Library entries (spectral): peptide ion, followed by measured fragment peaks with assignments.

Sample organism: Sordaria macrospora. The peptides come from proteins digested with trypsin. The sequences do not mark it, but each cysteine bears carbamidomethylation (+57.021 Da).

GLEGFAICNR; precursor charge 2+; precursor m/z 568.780
BEGIN PEAKS
84.04/46 = imm E-H2O
84.08/13
86.10/342 = imm L/I
102.06/156 = imm E
120.08/191 = imm F
136.08/27
143.12/999 = a2+
157.13/28
169.06/43 = int(EG-H2O)
171.11/540 = b2+
175.12/86 = y1+
177.10/16 = int(GF-CO)
186.09/16
187.07/63 = int(EG)
187.14/13
191.12/13 = int(FA-CO)
197.13/11
201.12/64
204.10/35
205.10/14 = int(GF)
215.14/11 = int(LE-CO)
219.11/12 = int(FA)
243.13/18 = int(LE)
245.17/58
255.11/11
255.13/15
268.16/19
272.13/30 = y2-NH3+
273.16/63
276.13/45 = int(GFA)
288.14/41
289.16/73 = y2+
300.16/58 = b3+
301.79/36
316.13/118 = int(EGF-H2O)
334.14/31 = int(EGF)
357.18/43 = b4+
359.17/39
373.15/11
387.17/107
402.20/66
432.17/97 = y3-NH3+
444.19/23
449.19/541 = y3+
471.27/35
472.26/19
473.24/23
476.25/51
486.23/15 = b5-H2O+
542.30/14
545.24/31 = y4-NH3+
547.28/13 = a6+
562.28/500 = y4+
575.28/22 = b6+
616.28/36 = y5-NH3+
633.31/842 = y5+
674.37/16
773.42/16
780.38/321 = y6+
820.37/24 = y7-NH3+
837.41/858 = y7+
838.40/44
948.44/92 = y8-H2O+
966.45/358 = y8+
END PEAKS
Confidence: 0.99